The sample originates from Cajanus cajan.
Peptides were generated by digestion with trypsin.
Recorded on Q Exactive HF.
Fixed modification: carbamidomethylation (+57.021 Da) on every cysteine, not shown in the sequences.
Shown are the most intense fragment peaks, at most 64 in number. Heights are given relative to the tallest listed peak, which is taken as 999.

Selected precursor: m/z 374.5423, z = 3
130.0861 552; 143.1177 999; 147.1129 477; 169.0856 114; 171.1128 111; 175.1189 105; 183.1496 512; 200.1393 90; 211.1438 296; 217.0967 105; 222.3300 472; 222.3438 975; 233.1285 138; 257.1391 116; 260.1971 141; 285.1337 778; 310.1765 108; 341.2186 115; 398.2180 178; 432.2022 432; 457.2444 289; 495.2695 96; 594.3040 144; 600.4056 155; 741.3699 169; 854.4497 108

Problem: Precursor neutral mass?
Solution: The expression (m/z − 1.00728) × 3 evaluates to 1120.605 Da.

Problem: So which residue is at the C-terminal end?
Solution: Lysine, i.e. K.

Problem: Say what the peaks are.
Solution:
y1 +K: 147.1129
y2 +Y: 310.1765
y3 +F: 457.2444
y4 +H: 594.3040
y5 +F: 741.3699
y6 +L: 854.4497
b2 +AV: 171.1128
y1-NH3: 130.0861
a2: 143.1177
internal-LFH: 398.2180
internal-FHF: 432.2022
internal-PLFH: 495.2695

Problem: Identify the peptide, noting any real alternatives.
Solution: AVPLFHFYK
Chance of being right: 99%
Could also be: none close